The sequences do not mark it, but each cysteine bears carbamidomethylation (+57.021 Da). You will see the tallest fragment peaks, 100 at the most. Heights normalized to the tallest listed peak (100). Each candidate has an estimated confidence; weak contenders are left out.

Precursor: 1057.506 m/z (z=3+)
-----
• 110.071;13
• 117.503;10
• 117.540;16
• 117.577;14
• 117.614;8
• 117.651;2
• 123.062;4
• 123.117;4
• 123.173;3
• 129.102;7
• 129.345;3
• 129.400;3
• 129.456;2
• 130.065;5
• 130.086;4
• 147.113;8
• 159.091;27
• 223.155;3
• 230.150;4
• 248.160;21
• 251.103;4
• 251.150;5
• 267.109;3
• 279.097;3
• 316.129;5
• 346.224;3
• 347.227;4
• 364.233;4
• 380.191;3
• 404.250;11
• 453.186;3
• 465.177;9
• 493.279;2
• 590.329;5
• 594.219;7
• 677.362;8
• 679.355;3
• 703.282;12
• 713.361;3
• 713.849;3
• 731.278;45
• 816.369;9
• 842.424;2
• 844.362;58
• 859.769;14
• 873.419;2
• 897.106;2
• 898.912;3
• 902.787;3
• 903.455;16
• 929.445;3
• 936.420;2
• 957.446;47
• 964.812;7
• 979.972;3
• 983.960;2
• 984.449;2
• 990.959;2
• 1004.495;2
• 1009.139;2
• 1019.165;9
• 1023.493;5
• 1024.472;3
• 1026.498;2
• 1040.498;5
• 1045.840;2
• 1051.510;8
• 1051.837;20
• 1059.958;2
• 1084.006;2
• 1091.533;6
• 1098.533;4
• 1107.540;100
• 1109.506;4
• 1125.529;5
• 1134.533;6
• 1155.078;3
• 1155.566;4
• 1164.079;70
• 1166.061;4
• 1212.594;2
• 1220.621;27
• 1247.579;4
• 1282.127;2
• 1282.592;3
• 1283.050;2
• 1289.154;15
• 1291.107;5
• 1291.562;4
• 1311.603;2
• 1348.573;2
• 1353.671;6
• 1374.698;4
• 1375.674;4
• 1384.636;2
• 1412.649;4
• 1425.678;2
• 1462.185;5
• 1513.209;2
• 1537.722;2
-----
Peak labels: imm. H at 110.071 | y1-18 at 129.102 | y1-17 at 130.086 | y1 at 147.113 | imm. W at 159.091 | int. HI-28 at 223.155 | y2-18 at 230.150 | y2 at 248.160 | a2 at 251.103 | int. HI at 251.150 | int. EH at 267.109 | b2 at 279.097 | int. WE at 316.129 | y3 at 347.227 | int. HIL at 364.233 | int. EHI at 380.191 | y4 at 404.250 | int. WEH at 453.186 | b3 at 465.177 | int. EHIL at 493.279 | y5 at 590.329 | b4 at 594.219 | y6 at 677.362 | a5 at 703.282 | b5 at 731.278 | y15-17^2 at 816.369 | b6 at 844.362 | y16^2 at 873.419 | b15^2 at 898.912 | y25^3 at 902.787 | y8 at 903.455 | b7 at 957.446 | y26^3 at 964.812 | y18^2 at 979.972 | b17^2 at 990.959 | y9 at 1004.495 | y27^3 at 1019.165 | y19^2 at 1023.493 | b18^2 at 1040.498 | prec-18^3 at 1051.510 | prec-17^3 at 1051.837 | b19^2 at 1084.006 | y10 at 1091.533 | y21-18^2 at 1098.533 | y21^2 at 1107.540 | b9 at 1125.529 | b20^2 at 1134.533 | y22-18^2 at 1155.078 | y22-17^2 at 1155.566 | y22^2 at 1164.079 | y23^2 at 1220.621 | b22^2 at 1247.579 | b23-17^2 at 1282.592 | y24^2 at 1289.154 | b23^2 at 1291.107 | y25^2 at 1353.671 | y13 at 1374.698 | b25^2 at 1412.649 | b12 at 1425.678 | b26^2 at 1462.185
Top candidate: DYWEHILPASGRPNCPSVSTPESWGVTK (firm)
Mods: only the fixed ones | Theoretical neutral mass: 3169.4927 Da | Share of listed intensity explained: 82% | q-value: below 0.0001 | Precursor neutral mass: 3169.496 Da

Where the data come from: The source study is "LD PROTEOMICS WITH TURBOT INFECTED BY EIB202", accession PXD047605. Sample from Scophthalmus maximus. Sample details: material: liver lipid droplets; time: 48 hours post-injection; treatment: PBS injection (control). Digestion enzyme: trypsin. These are HCD spectra acquired on Q Exactive HF.